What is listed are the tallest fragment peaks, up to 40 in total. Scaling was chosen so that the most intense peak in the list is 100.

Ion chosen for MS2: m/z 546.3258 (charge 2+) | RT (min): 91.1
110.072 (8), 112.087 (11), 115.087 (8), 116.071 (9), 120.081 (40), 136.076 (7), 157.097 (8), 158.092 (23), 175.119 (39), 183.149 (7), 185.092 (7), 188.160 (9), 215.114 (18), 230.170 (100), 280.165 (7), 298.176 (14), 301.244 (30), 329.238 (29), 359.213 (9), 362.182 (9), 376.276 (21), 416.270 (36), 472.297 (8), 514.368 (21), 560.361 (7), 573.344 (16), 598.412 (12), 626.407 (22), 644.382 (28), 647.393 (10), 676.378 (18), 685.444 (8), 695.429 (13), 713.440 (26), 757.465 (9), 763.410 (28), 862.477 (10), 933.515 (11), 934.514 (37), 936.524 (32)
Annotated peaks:
imm. R-NH3	112.09
imm. F	120.08
internal SP-CO	157.10
y1-NH3	158.09
y1	175.12
internal SP	185.09
y2-NH3	215.11
intact tag	230.17
internal SPL-H2O	280.17
internal SPL	298.18
a1	301.24
b1	329.24
y3-NH3	362.18
b2	416.27
a4	598.41
b4	626.41
y6	676.38
a5	685.44
b5-H2O	695.43
b5	713.44
y7	763.41
Match: [TMT6plex]-VSPLSFGR - confident
PTMs: a TMT 6/10/11-plex tag on the N-terminus; Calculated monoisotopic mass: 1090.6338 Da; Precursor error: +3.0 ppm; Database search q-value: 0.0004; Source protein: Caveolae-associated protein 2 (Cavin2, Q63918); Protein positions: 292-299; Organism: Mus musculus; Stretches of unproven order: P3-L4, F6-G7

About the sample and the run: Material from Mus musculus was analysed. Recorded for this sample: material: heart; mixed conditions: sexes and strains or genotypes in one TMT set; fraction: 3. Proteolysis: trypsin. The instrument was Q Exactive HF, and the fragmentation method was HCD.